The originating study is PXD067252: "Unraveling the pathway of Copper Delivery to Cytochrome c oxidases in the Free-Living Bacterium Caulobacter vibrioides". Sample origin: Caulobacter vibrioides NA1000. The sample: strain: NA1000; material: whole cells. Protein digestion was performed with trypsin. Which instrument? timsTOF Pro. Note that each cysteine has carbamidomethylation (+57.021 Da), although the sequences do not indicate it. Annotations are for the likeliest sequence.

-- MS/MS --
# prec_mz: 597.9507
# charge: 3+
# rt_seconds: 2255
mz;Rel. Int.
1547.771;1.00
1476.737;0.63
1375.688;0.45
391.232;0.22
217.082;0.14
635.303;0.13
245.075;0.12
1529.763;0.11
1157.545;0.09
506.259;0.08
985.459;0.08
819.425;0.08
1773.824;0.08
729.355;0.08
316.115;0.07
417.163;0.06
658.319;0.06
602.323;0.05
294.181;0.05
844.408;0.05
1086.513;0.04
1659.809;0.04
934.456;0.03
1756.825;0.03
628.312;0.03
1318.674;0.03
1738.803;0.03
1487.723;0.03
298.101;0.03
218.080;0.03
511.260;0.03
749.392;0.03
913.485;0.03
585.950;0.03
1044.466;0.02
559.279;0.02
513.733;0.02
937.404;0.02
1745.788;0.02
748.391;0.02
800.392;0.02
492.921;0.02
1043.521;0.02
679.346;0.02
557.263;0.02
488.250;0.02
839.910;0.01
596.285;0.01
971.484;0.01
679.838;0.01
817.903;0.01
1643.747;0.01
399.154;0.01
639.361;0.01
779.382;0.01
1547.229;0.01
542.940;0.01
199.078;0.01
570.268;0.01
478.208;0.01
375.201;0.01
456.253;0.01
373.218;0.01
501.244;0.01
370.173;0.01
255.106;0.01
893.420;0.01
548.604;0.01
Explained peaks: 294.181 = y2; 391.232 = y3; 506.259 = y4; 635.303 = y5; 748.391 = y6; 819.425 = y7; 934.456 = y8; 602.323 = y10++; 1318.674 = y11; 1375.688 = y12; 1476.737 = y13; 1547.771 = y14; 245.075 = b2; 316.115 = b3; 417.163 = b4; 1044.466 = b10; 1157.545 = b11; 488.250 = y4-H2O; 679.346 = y12-H2O++; 679.838 = y12-NH3++; 1529.763 = y14-H2O; 1659.809 = y15-NH3; 298.101 = b3-H2O; 399.154 = b4-H2O; 478.208 = b9-H2O++; 513.733 = b10-H2O++; 570.268 = b11-H2O++; 217.082 = a2
Candidate peptides:
  DEATGDRLDALEDPFK [near certain]
Modified residues: none
Theoretical neutral mass: 1790.8323 Da
Precursor error: -1.1 ppm
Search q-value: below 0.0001
From protein: Succinate dehydrogenase iron-sulfur subunit (CCNA_03641, A0A0H3CC40)
Taxon: Caulobacter vibrioides
Residues the ladder does not order: D1-E2, R7-L8, F15-K16